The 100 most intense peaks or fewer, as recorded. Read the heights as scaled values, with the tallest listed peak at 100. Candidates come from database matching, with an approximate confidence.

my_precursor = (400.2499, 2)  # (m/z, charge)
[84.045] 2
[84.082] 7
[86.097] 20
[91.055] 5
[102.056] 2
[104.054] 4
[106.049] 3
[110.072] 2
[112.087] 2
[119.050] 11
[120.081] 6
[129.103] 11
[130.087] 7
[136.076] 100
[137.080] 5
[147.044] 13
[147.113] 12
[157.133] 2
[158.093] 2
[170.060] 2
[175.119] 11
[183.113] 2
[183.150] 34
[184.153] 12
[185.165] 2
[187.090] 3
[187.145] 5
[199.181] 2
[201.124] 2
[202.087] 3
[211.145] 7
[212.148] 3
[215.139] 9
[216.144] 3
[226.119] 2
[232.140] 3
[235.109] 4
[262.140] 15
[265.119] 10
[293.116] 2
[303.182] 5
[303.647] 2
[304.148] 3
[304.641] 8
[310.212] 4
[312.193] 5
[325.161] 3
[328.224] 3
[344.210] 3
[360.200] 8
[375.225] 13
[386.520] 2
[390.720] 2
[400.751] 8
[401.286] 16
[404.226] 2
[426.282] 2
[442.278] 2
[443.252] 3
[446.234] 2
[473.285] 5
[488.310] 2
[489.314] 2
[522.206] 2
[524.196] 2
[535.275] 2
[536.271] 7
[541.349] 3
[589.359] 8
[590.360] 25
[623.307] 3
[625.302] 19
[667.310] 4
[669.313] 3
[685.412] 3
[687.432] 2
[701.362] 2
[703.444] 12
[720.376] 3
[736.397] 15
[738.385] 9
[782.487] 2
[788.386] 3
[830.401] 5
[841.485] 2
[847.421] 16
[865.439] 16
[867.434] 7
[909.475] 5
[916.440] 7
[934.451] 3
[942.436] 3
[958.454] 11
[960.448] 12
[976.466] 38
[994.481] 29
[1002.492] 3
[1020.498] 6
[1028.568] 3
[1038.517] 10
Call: PITLLDK
Certainty: moderate
Runners-up: none in contention
Observed mass: 798.485 Da
Labelled peaks: 84.082 [immonium K-NH3], 86.097 [immonium L/I], 129.103 [y1-H2O], 130.087 [y1-NH3], 147.113 [y1], 183.150 [a2], 184.153 [a2 M+1], 211.145 [b2], 212.148 [b2 M+1], 262.140 [y2], 312.193 [b3], 375.225 [y3], 488.310 [y4], 589.359 [y5], 685.412 [y6-NH3]

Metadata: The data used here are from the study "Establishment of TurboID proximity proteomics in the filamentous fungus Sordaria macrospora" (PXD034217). The sample material stems from Sordaria macrospora. The study establishes TurboID-based proximity labeling (BioID) in the filamentous fungus Sordaria macrospora, using the STRIPAK complex interactor SCI1 as bait. Four biological replicates of a deletion strain complemented with SCI1-TurboID and four of a control strain expressing free TurboID were biotin-boosted, and biotinylated proteins were affinity-enriched and quantified label-free. Sample details: material: mycelium; medium: Sordaria Westergaard's medium with 50 nM biotin and 40 mg/L arginine; time: 4 days growth; treatment: biotin boost 10 µM, 30 min; extract: biotin affinity purification (Strep-Tactin). The protein sample was treated with trypsin for digestion. Instrument = Q Exactive HF. Where isotope peaks gave a fragment's charge, it was converted to its singly charged m/z.